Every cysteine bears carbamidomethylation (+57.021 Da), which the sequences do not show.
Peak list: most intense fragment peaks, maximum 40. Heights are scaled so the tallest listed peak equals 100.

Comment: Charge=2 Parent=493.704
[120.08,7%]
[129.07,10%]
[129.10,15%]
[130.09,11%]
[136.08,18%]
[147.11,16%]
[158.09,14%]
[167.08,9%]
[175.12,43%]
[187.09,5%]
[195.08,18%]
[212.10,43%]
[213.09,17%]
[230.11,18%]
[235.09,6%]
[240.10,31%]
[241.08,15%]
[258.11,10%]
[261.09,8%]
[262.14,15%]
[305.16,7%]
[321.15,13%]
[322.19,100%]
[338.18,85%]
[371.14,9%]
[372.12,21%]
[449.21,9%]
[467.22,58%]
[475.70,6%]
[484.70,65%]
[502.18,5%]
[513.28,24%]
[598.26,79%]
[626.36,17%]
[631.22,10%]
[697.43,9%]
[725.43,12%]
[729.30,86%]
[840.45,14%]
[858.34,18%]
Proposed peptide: QEMMEYR
Confidence: 0.99
PTMs: none; Molecular formula: C40H63N11O14S2; Monoisotopic mass: 985.3997 Da; Bonds covered: 6 of 6; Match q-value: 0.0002; Taxon: Mus musculus; Measured neutral mass: 985.393 Da; Order not shown by the fragments: none
Interpreted peaks: 136.08 imm Y | 158.09 y1-NH3 | 175.12 y1 | 230.11 a2 | 240.10 b2-H2O | 241.08 b2-NH3 | 258.11 b2 | 261.09 int EM | 321.15 y2-NH3 | 338.18 y2 | 371.14 b3-H2O | 372.12 b3-NH3 | 449.21 y3-H2O | 467.22 y3 | 484.70 precursor-H2O^2 | 502.18 b4-H2O | 598.26 y4 | 631.22 b5-H2O | 729.30 y5 | 858.34 y6

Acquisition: organism=Mus musculus. Recorded for this sample: strain: C57BL/6J; material: quadriceps muscle; extract: multiplexed kinase inhibitor bead enrichment. Proteolysis was carried out with trypsin. Tandem mass spectra were obtained on Q Exactive HF by means of HCD fragmentation.